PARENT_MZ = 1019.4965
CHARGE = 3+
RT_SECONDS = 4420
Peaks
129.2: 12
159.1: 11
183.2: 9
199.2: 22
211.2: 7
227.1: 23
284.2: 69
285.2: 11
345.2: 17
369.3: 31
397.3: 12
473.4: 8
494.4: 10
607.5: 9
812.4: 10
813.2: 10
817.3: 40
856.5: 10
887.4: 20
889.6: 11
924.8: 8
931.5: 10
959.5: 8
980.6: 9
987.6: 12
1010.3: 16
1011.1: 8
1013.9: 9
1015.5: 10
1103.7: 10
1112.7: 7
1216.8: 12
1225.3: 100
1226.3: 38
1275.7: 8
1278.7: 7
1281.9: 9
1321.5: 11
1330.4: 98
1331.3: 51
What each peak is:
ion	m/z
y3	345.2
y4	473.4
y11	1278.7
y14++	812.4
y22++	1225.3
y22+++	817.3
y23++	1281.9
y24++	1330.4
y24+++	887.4
y25+++	924.8
b2	227.1
b3	284.2
b4	397.3
b5	494.4
b6	607.5
y1-H2O	129.2
a2	199.2
a4	369.3
y8 or b17++	889.6
Possible peptides:
1) LLGLPLPEQGDQDGSQEEEMSSLEKPTK isolated at M+1 (moderate, 65%)
2) LLGLPLPEQGDQDGSQ(+0.98)EEEMSSLEKPTK (very low, 10%)
3) LLGLPLPEQGDQ(+0.98)DGSQEEEMSSLEKPTK (very low, 5%)
4) LLGLPLPEQ(+0.98)GDQDGSQEEEMSSLEKPTK (very low, 5%)
From protein: Nucleolar protein 12 (Nol12, Q8BG17)
Protein positions: 121-148
Species: Mus musculus
Precursor neutral mass: 3055.468 Da (M+1 peak)

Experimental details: Sample origin: Mus musculus. The sample: strain: TX1072 female embryonic stem cell line or derived clone; material: embryonic stem cell nuclear extract; extract: anti-FLAG immunoprecipitation, on-bead digest. Cleavage enzyme: trypsin. Fragmentation: HCD; instrument: Orbitrap Fusion. MS2 resolution: low (0.5 m/z tolerance).